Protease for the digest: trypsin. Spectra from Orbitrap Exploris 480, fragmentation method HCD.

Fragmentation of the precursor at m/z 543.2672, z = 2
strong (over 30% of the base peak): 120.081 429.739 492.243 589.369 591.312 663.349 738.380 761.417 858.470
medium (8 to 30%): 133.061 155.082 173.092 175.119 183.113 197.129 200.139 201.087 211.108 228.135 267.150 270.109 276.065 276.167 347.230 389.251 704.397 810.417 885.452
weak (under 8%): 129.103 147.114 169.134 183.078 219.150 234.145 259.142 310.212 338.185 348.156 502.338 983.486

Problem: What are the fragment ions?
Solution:
ion	m/z
y1 +R	175.119
y2 +T	276.167
y4 +SE	492.243
y5 +V	591.312
y6 +F	738.380
y7 +F	885.452
b2 +EA	201.087
b3 +F	348.156
y2-NH3	259.142
b2-H2O	183.078
a2	173.092
imm. F	120.081

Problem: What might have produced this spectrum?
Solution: EAFFVSETR (prob. 0.99)
Probable second peptide in the scan: LNPGDSLTLR (2+), giving b2 228.135, y3 389.251, y4 502.338, y5 589.369, y6 704.397, y7 761.417, y8 858.470